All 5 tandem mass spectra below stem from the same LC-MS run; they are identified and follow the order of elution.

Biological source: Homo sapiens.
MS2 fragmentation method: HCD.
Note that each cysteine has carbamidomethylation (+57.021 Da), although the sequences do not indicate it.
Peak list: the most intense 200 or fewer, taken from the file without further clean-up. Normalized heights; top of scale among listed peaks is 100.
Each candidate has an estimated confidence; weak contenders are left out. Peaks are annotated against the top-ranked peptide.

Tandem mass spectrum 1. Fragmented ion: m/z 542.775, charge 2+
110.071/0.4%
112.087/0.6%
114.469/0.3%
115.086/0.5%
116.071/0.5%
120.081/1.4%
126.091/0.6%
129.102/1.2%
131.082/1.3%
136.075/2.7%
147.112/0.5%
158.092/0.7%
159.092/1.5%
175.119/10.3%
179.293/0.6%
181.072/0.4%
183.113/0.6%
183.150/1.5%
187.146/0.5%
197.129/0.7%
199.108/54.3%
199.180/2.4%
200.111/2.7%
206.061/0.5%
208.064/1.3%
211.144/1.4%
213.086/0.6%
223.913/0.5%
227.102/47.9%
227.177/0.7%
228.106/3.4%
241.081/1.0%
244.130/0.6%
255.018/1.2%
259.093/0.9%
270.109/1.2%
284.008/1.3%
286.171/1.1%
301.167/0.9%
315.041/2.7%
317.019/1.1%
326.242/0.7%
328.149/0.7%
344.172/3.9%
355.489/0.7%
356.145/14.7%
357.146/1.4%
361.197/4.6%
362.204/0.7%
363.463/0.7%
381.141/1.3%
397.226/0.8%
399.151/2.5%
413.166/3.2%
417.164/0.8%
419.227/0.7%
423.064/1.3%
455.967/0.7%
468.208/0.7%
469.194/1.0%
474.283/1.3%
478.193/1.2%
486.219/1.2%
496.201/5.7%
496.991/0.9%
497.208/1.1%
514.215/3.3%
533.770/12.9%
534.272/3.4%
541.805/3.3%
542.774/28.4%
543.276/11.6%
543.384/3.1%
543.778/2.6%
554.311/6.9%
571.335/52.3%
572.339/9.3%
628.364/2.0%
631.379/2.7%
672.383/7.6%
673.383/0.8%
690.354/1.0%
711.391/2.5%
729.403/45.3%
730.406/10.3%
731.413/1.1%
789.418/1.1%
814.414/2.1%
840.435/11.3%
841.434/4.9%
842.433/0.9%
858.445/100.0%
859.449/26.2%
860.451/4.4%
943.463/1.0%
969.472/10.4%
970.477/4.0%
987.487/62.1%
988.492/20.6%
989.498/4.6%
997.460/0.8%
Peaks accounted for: 112.087 (immonium R-NH3); 158.092 (y1-NH3); 159.092 (immonium W); 175.119 (y1); 183.150 (int PL-CO); 199.108 (a2); 200.111 (a2 isotope); 211.144 (int PL); 227.102 (b2); 228.106 (b2 isotope); 241.081 (int EE-H2O); 259.093 (int EE); 286.171 (y4++); 328.149 (a3); 344.172 (y2-NH3); 356.145 (b3); 357.146 (b3 isotope); 361.197 (y2); 362.204 (y2 isotope); 397.226 (int PLW); 413.166 (b4); 417.164 (int EEGT); 474.283 (y3); 486.219 (a5); 496.201 (b5-H2O); 497.208 (b5-H2O isotope); 514.215 (b5); 533.770 (prec-H2O++); 534.272 (prec-H2O++ isotope); 542.774 (prec++); 543.276 (prec++ isotope); 543.778 (prec++ 2nd isotope); 554.311 (y4-NH3); 571.335 (y4); 572.339 (y4 isotope); 672.383 (y5); 673.383 (y5 isotope); 711.391 (y6-H2O); 729.403 (y6); 730.406 (y6 isotope); 731.413 (y6 2nd isotope); 840.435 (y7-H2O); 841.434 (y7-H2O isotope); 842.433 (y7-H2O 2nd isotope); 858.445 (y7); 859.449 (y7 isotope); 860.451 (y7 2nd isotope); 969.472 (y8-H2O); 970.477 (y8-H2O isotope); 987.487 (y8); 988.492 (y8 isotope); 989.498 (y8 2nd isotope)
Sequence: PEEGTPLWR
ID confidence: very strong, 99%
Not ruled out: none

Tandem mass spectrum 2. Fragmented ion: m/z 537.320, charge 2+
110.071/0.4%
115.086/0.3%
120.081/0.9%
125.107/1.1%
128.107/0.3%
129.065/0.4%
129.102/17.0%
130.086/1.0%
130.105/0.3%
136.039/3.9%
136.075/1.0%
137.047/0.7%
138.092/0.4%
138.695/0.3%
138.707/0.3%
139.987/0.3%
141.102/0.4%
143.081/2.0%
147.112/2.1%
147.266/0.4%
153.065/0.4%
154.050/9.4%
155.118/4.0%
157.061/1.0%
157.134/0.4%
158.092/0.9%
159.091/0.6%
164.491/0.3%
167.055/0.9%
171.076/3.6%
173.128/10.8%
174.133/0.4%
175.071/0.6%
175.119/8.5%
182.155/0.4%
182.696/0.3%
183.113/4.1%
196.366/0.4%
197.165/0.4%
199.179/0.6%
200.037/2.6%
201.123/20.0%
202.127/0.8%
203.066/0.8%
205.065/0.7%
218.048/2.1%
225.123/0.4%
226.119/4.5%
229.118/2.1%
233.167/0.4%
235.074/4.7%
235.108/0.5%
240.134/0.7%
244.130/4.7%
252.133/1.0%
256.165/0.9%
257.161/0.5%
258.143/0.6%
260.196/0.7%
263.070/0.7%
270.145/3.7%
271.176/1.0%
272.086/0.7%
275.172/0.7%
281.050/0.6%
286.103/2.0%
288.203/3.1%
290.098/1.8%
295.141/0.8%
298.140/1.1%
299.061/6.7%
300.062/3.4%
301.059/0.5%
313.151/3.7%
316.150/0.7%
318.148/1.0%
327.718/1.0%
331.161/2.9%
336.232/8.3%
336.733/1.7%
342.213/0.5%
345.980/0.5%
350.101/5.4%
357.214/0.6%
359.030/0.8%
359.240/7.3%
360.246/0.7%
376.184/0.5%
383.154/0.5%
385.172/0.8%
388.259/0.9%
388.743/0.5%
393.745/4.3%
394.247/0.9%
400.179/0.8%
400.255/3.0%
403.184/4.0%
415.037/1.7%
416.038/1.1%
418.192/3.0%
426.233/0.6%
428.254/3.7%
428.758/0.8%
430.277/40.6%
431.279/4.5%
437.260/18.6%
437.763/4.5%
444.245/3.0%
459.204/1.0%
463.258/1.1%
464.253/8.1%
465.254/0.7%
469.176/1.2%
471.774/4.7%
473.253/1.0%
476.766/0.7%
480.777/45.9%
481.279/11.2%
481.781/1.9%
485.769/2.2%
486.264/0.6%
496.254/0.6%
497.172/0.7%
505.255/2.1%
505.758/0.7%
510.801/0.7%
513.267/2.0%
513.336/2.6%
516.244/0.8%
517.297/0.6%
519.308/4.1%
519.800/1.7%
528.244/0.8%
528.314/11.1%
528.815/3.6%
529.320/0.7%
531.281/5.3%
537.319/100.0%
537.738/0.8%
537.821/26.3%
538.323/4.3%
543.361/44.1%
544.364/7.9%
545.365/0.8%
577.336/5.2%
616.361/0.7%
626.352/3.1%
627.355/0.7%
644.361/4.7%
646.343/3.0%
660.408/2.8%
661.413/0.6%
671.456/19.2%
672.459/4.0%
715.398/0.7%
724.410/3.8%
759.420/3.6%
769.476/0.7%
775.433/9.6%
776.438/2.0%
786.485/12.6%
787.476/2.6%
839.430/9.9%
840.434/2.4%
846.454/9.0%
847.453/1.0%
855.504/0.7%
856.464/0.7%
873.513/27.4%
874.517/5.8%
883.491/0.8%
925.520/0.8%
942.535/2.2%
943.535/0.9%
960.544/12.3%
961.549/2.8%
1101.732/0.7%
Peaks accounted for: 115.086 (int AA-CO); 143.081 (int AA); 157.061 (int SS-H2O); 158.092 (y1-NH3); 173.128 (a2); 174.133 (a2 isotope); 175.071 (int SS); 175.119 (y1); 183.113 (b2-H2O); 201.123 (b2); 202.127 (b2 isotope); 203.066 (int SD); 244.130 (int DK); 256.165 (int IAA); 270.145 (b3-H2O); 271.176 (y2-NH3); 272.086 (int SSD-H2O); 288.203 (y2); 290.098 (int SSD); 313.151 (int SDK-H2O); 327.718 (y6-NH3++); 331.161 (int SDK); 336.232 (y6++); 336.733 (y6++ isotope); 342.213 (y3-NH3); 357.214 (int DKI); 359.240 (y3); 360.246 (y3 isotope); 385.172 (b4-H2O); 393.745 (y7++); 394.247 (y7++ isotope); 403.184 (b4); 418.192 (int SSDK); 428.254 (y8-H2O++); 428.758 (y8-H2O++ isotope); 430.277 (y4); 431.279 (y4 isotope); 437.260 (y8++); 437.763 (y8++ isotope); 444.245 (int SDKI); 471.774 (y9-H2O++); 480.777 (y9++); 481.279 (y9++ isotope); 481.781 (y9++ 2nd isotope); 513.267 (b5-H2O); 528.314 (prec-H2O++); 528.815 (prec-H2O++ isotope); 529.320 (prec-H2O++ 2nd isotope); 531.281 (b5); 537.319 (prec++); 537.821 (prec++ isotope); 538.323 (prec++ 2nd isotope); 543.361 (y5); 544.364 (y5 isotope); 545.365 (y5 2nd isotope); 626.352 (b6-H2O); 627.355 (b6-H2O isotope); 644.361 (b6); 671.456 (y6); 672.459 (y6 isotope); 715.398 (b7); 786.485 (y7); 855.504 (y8-H2O); 873.513 (y8); 874.517 (y8 isotope); 942.535 (y9-H2O); 943.535 (y9-H2O isotope); 960.544 (y9); 961.549 (y9 isotope)
Sequence: LSSDKIAALR
ID confidence: very strong, 99%
Not ruled out: none

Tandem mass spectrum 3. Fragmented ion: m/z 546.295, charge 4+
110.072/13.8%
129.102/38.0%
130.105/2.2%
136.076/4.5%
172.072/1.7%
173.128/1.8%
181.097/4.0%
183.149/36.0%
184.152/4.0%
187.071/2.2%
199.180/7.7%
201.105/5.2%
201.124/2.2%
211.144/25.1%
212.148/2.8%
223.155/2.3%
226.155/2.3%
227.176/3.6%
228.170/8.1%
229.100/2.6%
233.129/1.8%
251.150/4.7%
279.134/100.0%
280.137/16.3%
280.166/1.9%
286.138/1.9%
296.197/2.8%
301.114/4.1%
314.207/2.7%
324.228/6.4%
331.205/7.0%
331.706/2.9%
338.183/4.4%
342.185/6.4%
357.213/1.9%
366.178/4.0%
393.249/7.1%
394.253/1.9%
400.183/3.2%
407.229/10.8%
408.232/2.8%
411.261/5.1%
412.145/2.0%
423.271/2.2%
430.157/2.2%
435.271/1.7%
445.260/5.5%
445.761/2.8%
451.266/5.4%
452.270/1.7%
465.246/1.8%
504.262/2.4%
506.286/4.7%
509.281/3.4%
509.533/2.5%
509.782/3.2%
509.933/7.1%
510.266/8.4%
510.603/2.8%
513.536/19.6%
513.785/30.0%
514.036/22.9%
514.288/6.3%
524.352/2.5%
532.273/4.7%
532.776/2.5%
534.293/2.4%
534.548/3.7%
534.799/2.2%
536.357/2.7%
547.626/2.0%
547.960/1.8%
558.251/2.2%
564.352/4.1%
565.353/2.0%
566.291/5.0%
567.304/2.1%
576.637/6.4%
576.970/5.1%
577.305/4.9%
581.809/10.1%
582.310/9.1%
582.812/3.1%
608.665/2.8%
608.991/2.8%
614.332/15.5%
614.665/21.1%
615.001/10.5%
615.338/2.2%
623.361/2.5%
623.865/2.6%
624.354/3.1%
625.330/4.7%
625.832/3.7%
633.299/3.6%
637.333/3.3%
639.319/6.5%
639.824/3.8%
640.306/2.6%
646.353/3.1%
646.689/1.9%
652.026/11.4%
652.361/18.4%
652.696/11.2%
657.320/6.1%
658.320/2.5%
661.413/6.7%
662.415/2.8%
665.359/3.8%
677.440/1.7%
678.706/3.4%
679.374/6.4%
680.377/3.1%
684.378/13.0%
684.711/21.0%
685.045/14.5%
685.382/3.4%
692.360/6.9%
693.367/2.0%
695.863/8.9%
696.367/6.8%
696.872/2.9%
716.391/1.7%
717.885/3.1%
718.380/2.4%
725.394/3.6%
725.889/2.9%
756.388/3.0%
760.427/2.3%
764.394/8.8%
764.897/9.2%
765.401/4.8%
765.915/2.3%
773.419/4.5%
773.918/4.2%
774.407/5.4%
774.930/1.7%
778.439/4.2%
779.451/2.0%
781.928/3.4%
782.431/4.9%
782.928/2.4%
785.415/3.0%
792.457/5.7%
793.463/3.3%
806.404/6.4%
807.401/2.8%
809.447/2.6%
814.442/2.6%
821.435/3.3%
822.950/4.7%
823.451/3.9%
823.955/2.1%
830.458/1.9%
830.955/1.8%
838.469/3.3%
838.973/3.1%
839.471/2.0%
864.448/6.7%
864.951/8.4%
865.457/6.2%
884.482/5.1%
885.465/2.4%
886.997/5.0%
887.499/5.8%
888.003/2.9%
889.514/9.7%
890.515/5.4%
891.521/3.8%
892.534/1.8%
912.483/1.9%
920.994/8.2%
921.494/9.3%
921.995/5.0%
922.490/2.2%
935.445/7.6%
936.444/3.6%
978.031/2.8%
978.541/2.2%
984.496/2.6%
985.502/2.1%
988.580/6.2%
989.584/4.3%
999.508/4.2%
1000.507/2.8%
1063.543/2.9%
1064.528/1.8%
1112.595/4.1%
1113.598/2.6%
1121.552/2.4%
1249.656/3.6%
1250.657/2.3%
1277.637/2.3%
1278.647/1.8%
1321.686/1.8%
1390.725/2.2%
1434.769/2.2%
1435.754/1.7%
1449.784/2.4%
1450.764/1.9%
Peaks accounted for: 110.072 (immonium H); 136.076 (immonium Y); 201.105 (a2); 229.100 (b2); 279.134 (y2); 280.137 (y2 isotope); 286.138 (int GEV); 296.197 (int LLS-H2O); 301.114 (int ENG); 314.207 (int LLS); 324.228 (int PLL); 338.183 (int SLH); 342.185 (b3); 357.213 (int VKE); 366.178 (int HLD); 400.183 (int NGEV); 407.229 (y3); 408.232 (y3 isotope); 411.261 (int PLLS); 430.157 (int ENGE); 451.266 (int LSLH); 452.270 (int LSLH isotope); 465.246 (int HLDV); 509.933 (y13+++); 510.266 (y13+++ isotope); 510.603 (y13+++ 2nd isotope); 513.536 (y18++++); 513.785 (y18++++ isotope); 514.036 (y18++++ 2nd isotope); 514.288 (y18++++ 3rd isotope); 532.273 (y9++); 532.776 (y9++ isotope); 576.637 (y15+++); 576.970 (y15+++ isotope); 577.305 (y15+++ 2nd isotope); 581.809 (y10++); 582.310 (y10++ isotope); 582.812 (y10++ 2nd isotope); 614.332 (y16+++); 614.665 (y16+++ isotope); 615.001 (y16+++ 2nd isotope); 615.338 (y16+++ 3rd isotope); 639.319 (y11++); 639.824 (y11++ isotope); 652.026 (y17+++); 652.361 (y17+++ isotope); 652.696 (y17+++ 2nd isotope); 684.378 (y18+++); 684.711 (y18+++ isotope); 685.045 (y18+++ 2nd isotope); 685.382 (y18+++ 3rd isotope); 692.360 (y6); 693.367 (y6 isotope); 695.863 (y12++); 696.367 (y12++ isotope); 696.872 (y12++ 2nd isotope); 764.394 (y13++); 764.897 (y13++ isotope); 765.401 (y13++ 2nd isotope); 806.404 (y7); 807.401 (y7 isotope); 864.448 (y15++); 864.951 (y15++ isotope); 865.457 (y15++ 2nd isotope); 912.483 (y16-NH3++); 920.994 (y16++); 921.494 (y16++ isotope); 921.995 (y16++ 2nd isotope); 922.490 (y16++ 3rd isotope); 935.445 (y8); 936.444 (y8 isotope); 1063.543 (y9); 1277.637 (y11); 1278.647 (y11 isotope); 1390.725 (y12)
Sequence: MPLLSLHLDVKENGEVKPY
ID confidence: very strong, 99%
Not ruled out: none

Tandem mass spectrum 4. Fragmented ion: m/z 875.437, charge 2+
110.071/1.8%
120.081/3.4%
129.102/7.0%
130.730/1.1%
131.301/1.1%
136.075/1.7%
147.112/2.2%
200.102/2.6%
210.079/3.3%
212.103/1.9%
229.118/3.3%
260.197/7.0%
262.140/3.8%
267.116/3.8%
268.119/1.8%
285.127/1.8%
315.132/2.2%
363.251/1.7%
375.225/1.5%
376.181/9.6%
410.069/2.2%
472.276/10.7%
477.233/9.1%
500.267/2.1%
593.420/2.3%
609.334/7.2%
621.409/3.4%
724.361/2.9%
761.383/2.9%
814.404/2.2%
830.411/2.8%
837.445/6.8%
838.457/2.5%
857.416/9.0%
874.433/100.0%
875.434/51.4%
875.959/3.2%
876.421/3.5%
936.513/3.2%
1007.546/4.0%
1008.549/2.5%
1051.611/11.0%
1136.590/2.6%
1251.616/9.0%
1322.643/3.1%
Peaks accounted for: 110.071 (immonium H); 129.102 (y1-H2O); 147.112 (y1); 200.102 (int AQ); 229.118 (b2); 260.197 (y2); 315.132 (int DAQ); 375.225 (y3); 472.276 (y4); 609.334 (y5); 724.361 (y6); 761.383 (y14++); 837.445 (y7); 875.434 (prec++); 936.513 (y8); 1007.546 (y9); 1008.549 (y9 isotope); 1136.590 (y10); 1251.616 (y11)
Sequence: LDAQADEAVLDHPDLK
ID confidence: very strong, 99%
Not ruled out: none

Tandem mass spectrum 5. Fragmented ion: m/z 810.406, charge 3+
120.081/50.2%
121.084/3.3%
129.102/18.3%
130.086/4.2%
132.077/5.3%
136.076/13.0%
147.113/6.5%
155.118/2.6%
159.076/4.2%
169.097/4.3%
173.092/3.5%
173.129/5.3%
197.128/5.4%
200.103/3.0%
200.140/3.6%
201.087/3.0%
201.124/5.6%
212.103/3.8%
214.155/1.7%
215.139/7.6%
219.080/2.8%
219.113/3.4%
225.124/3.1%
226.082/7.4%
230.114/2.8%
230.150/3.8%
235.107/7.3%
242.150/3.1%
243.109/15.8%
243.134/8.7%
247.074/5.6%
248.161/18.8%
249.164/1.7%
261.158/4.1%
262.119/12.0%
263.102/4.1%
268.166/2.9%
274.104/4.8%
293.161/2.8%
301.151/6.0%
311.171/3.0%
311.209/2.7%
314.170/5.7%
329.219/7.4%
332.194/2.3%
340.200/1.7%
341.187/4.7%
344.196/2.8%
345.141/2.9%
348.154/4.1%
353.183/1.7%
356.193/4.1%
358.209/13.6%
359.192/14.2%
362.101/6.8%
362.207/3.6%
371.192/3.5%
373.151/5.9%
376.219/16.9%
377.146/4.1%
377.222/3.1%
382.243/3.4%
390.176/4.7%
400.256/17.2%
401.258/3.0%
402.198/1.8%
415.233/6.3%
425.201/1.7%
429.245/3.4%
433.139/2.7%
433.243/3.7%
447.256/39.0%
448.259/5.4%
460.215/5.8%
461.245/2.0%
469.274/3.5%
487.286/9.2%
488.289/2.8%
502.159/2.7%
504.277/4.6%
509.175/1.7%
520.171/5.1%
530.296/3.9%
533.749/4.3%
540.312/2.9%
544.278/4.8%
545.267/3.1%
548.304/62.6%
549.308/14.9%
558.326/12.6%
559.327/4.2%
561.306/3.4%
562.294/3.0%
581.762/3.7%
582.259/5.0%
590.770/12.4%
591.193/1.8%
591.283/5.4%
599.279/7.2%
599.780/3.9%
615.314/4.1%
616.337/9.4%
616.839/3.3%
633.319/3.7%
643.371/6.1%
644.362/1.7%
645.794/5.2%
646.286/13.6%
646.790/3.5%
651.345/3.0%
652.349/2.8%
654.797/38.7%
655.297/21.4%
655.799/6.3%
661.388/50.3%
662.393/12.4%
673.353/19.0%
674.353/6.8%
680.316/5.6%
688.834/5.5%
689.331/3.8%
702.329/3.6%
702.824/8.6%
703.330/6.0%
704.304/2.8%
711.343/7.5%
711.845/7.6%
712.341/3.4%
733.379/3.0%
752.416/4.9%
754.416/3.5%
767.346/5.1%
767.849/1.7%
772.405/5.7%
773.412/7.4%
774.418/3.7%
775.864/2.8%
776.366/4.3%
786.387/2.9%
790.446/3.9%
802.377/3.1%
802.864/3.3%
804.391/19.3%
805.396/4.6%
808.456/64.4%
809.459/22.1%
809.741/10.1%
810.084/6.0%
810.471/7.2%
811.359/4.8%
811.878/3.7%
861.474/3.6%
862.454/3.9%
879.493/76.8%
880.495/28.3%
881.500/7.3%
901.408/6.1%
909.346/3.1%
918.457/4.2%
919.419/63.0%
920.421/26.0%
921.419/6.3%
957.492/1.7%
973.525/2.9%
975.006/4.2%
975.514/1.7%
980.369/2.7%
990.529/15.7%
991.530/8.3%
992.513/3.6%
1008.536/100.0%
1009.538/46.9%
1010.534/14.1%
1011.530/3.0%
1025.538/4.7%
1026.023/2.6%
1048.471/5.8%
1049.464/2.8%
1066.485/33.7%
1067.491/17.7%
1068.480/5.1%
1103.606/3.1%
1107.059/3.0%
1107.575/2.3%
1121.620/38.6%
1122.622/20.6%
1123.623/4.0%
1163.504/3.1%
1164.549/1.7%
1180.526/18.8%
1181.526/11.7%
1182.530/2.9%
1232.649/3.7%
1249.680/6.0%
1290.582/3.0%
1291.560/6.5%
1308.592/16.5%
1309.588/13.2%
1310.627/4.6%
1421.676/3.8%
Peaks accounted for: 120.081 (immonium F); 121.084 (immonium F isotope); 129.102 (y1-H2O); 130.086 (y1-NH3); 147.113 (y1); 159.076 (int AS); 173.092 (int TA); 173.129 (int SI-CO); 197.128 (int LT-H2O); 200.103 (int AQ); 201.087 (int EA); 201.124 (int SI); 212.103 (int QT-H2O); 214.155 (int QL-CO); 215.139 (int LT); 219.080 (int DM-CO); 219.113 (int AF); 225.124 (int LE-H2O); 230.114 (int QT); 230.150 (y2-H2O); 235.107 (int DF-CO); 242.150 (int QL); 243.109 (int NQ); 243.134 (int LE); 247.074 (int DM); 248.161 (y2); 249.164 (y2 isotope); 261.158 (int FL); 262.119 (int FN); 263.102 (int DF); 274.104 (int SAD); 301.151 (int TAQ); 311.209 (b3-H2O); 314.170 (int LEA); 329.219 (b3); 344.196 (int FLT-H2O); 345.141 (int ASAD); 348.154 (int EAF); 353.183 (int QLE-H2O); 356.193 (int NQL); 358.209 (y3-H2O); 359.192 (y3-NH3); 362.101 (int DMD); 362.207 (int FLT); 371.192 (int QLE); 376.219 (y3); 377.146 (int DFN); 377.222 (y3 isotope); 382.243 (b4-H2O); 390.176 (int FNQ); 400.256 (b4); 401.258 (b4 isotope); 402.198 (int TAQT); 429.245 (y4-H2O); 433.139 (int ADMD); 433.243 (int AFLT); 447.256 (y4); 448.259 (y4 isotope); 460.215 (b9++); 469.274 (b5-H2O); 487.286 (b5); 488.289 (b5 isotope); 530.296 (y5-H2O); 533.749 (b10++); 540.312 (b6-H2O); 548.304 (y5); 549.308 (y5 isotope); 558.326 (b6); 559.327 (b6 isotope); 581.762 (b11-H2O++); 582.259 (b11-NH3++); 590.770 (b11++); 616.337 (y11-H2O++); 616.839 (y11-H2O++ isotope); 644.362 (y6-NH3); 645.794 (b12-H2O++); 646.286 (b12-NH3++); 646.790 (b12-NH3++ isotope); 654.797 (b12++); 655.297 (b12++ isotope); 655.799 (b12++ 2nd isotope); 661.388 (y6); 662.393 (y6 isotope); 673.353 (b7); 674.353 (b7 isotope); 702.329 (b13-H2O++); 702.824 (b13-NH3++); 703.330 (b13-NH3++ isotope); 711.343 (b13++); 711.845 (b13++ isotope); 712.341 (b13++ 2nd isotope); 767.346 (b14-NH3++); 767.849 (b14-NH3++ isotope); 775.864 (b14++); 776.366 (b14++ isotope); 786.387 (b8-H2O); 790.446 (y7-H2O); 802.377 (b15-H2O++); 802.864 (b15-NH3++); 804.391 (b8); 805.396 (b8 isotope); 808.456 (y7); 809.459 (y7 isotope); 879.493 (y8); 880.495 (y8 isotope); 881.500 (y8 2nd isotope); 901.408 (b9-H2O); 919.419 (b9); 920.421 (b9 isotope); 921.419 (b9 2nd isotope); 990.529 (y9-H2O); 991.530 (y9-H2O isotope); 1008.536 (y9); 1009.538 (y9 isotope); 1010.534 (y9 2nd isotope); 1011.530 (y9 3rd isotope); 1048.471 (b10-H2O); 1066.485 (b10); 1067.491 (b10 isotope); 1103.606 (y10-H2O); 1121.620 (y10); 1122.622 (y10 isotope); 1123.623 (y10 2nd isotope); 1163.504 (b11-NH3); 1180.526 (b11); 1181.526 (b11 isotope); 1182.530 (b11 2nd isotope); 1232.649 (y11-NH3); 1249.680 (y11); 1290.582 (b12-H2O); 1291.560 (b12-NH3); 1308.592 (b12); 1309.588 (b12 isotope); 1421.676 (b13)
Sequence: KSIASADMDFNQLEAFLTAQTK
ID confidence: very strong, 99%
Not ruled out: none